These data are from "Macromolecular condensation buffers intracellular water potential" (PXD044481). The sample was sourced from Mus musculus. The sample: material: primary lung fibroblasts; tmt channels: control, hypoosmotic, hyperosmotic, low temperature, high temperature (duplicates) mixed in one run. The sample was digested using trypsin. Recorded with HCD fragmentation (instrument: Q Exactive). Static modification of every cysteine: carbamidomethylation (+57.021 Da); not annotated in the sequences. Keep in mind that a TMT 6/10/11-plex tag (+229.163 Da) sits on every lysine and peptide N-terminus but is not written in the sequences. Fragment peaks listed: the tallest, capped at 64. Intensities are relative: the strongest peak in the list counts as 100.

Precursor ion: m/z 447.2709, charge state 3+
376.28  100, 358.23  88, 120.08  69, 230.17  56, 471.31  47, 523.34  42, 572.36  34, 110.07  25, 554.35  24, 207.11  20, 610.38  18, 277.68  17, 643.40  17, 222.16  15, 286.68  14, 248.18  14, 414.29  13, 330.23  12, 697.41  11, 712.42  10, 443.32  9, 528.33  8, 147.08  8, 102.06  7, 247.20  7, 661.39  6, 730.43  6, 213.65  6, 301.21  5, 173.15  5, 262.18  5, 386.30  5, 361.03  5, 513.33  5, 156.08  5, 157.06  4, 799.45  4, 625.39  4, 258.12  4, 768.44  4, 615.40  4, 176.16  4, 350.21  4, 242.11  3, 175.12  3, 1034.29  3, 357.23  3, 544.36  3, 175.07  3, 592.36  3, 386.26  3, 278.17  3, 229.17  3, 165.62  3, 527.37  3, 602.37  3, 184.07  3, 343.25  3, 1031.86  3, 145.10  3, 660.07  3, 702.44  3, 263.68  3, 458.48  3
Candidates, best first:
  QITASSFK	0.99
Elemental formula: C55[13C]8H104N12[15N]2O17
Calculated mass: 1338.7913 Da
Mass error: -0.3 ppm
Intensity explained: 71%
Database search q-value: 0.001
Precursor neutral mass: 1338.791 Da
Peak identities: y1 (376.28), b1 (358.23), Imm-F (120.08), whole tag (230.17), b2 (471.31), y2 (523.34), b3 (572.36), b3-H2O (554.35), y3 (610.38), b4 (643.40), a1 (330.23), y4 (697.41), b5-H2O (712.42), a2 (443.32), int SS-CO (147.08), b5 (730.43), y2 2+ (262.18), int SS-H2O (157.06), b6-H2O (799.45), b4-H2O (625.39), y5 (768.44), a4 (615.40), a3 (544.36), int SS (175.07), y3-H2O (592.36), a5 (702.44)